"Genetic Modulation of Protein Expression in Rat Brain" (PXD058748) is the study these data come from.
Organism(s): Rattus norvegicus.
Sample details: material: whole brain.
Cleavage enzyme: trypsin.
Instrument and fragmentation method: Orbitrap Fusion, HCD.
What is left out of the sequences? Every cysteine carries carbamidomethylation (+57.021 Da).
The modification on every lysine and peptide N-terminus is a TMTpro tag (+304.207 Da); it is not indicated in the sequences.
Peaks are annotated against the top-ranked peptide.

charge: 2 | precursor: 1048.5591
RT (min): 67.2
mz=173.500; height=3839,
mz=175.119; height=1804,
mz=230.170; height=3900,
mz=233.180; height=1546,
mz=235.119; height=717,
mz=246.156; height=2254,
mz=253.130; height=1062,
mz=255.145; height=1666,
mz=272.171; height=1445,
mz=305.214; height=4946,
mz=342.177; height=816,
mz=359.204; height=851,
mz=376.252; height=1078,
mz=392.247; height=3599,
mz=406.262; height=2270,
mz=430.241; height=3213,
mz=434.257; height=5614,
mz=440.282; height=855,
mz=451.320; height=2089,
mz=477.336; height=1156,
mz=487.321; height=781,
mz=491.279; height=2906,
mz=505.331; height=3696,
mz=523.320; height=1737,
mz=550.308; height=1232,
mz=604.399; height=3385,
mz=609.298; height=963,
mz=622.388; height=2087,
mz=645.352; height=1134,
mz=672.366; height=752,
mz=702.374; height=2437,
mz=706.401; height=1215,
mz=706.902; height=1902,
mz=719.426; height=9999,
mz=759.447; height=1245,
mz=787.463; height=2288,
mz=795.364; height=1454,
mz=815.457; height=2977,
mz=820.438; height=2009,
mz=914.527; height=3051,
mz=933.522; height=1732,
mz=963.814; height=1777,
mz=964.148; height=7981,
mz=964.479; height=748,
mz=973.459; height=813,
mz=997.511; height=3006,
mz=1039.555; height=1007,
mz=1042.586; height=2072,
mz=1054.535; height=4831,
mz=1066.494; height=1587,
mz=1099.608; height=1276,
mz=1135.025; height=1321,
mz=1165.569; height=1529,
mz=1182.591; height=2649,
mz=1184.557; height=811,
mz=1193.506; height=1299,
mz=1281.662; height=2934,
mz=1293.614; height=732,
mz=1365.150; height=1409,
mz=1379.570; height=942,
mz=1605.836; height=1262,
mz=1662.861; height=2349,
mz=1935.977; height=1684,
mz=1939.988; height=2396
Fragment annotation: 434.26: b1, 305.21: cleaved tag, 1054.54: y10, 430.24: y4, 914.53: b7, 997.51: y9, 815.46: b6, 1281.66: y12, 491.28: b2, 1182.59: y11, 702.37: b5, 1662.86: y17, 787.46: a6, 406.26: a1, 1042.59: b8, 175.12: y1, 255.15: y2-NH3, 1165.57: y11-NH3, 272.17: y2, 1099.61: b9, 1605.84: y16, 645.35: b4, 1039.56: parent-H2O(2+), 359.20: y3, 342.18: y3-NH3, 672.37: y6
Assignment: EGPGGIVQGPPMLEASPR (0.99)
Modified residues: only the fixed ones
Molecular formula: C85[13C]7H151N23[15N]2O28S
Calculated mass: 2095.1057 Da
Intensity explained: 44%
Bond coverage: 13 of 17
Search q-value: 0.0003
Protein's organism: Rattus norvegicus
Precursor neutral mass: 2095.104 Da
Order not shown by the fragments: P3-G4, P10-M12, L13-E14